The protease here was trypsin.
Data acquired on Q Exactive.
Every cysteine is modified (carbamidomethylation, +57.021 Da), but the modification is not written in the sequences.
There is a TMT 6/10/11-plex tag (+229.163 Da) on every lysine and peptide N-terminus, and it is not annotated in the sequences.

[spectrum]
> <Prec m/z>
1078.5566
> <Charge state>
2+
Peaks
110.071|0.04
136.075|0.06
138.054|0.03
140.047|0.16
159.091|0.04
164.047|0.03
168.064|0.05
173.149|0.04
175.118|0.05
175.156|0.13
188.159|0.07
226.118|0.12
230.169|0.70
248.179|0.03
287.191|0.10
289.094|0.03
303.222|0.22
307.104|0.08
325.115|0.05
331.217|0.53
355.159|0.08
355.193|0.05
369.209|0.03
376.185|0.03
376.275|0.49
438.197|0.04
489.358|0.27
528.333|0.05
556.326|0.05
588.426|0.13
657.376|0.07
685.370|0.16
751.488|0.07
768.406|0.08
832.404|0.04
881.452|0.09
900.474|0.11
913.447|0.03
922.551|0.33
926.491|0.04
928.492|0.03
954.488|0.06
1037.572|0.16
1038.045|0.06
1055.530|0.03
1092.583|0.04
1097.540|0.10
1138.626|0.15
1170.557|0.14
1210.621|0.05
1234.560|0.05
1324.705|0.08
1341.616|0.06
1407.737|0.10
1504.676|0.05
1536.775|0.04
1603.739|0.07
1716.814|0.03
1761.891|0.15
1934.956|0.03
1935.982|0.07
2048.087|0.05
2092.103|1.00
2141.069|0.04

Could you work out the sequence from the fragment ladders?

Precursor (2+) at m/z 1078.5566: neutral mass 2155.099 Da.

From a start of water plus a proton (19.018), the y ions read from the C-terminal end:
y1 376.275: +357.257 = K(+229.16)
y2 489.358: +113.083 = L/I
y3 588.426: +99.068 = V
y4 751.488: +163.062 = Y
y6 922.551: +171.063 = a gap, perhaps G + N
y7 1037.572: +115.021 = D
y8 1138.626: +101.054 = T
y9 1324.705: +186.079 = W
From the last y ion to the whole peptide (MH+): 831.40 = an unassigned stretch

b series (read from the N-terminus; start 1.007, a proton):
b1 331.217: +330.210 = T with the terminal +229.16
b3 556.326: +225.109 = a gap, perhaps P + Q
b4 685.370: +129.044 = E
b5 832.404: +147.034 = M(+15.99)
b(n) 1234.560: +402.156 = an unassigned stretch

Sequence with mass gaps: T[225.109 Da]EM(ox)WTD[171.063 Da]YVLK. Leu and Ile weigh the same, so both are written L.

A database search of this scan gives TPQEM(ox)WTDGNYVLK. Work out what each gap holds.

225.109: PQ, 225.111 by calculation
171.063: GN, 171.064 by calculation
Calculated mass 2155.103 Da; observed 2155.099 Da.

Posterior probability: 0.99
Fragment assignments:
376.275,y1
489.358,y2
588.426,y3
751.488,y4
922.551,y6
1037.572,y7
1138.626,y8
1324.705,y9
913.447,y13++
331.217,b1
556.326,b3
685.370,b4
832.404,b5
1234.560,b8
1407.737,y10-CH4SO
1536.775,y11-CH4SO
1761.891,y13-CH4SO
881.452,y13-CH4SO++
768.406,b5-CH4SO
954.488,b6-CH4SO
1055.530,b7-CH4SO
1170.557,b8-CH4SO
1341.616,b10-CH4SO
1504.676,b11-CH4SO
303.222,a1
528.333,a3
657.376,a4
355.159,int PQE
136.075,immonium Y
159.091,immonium W
230.169,cleaved tag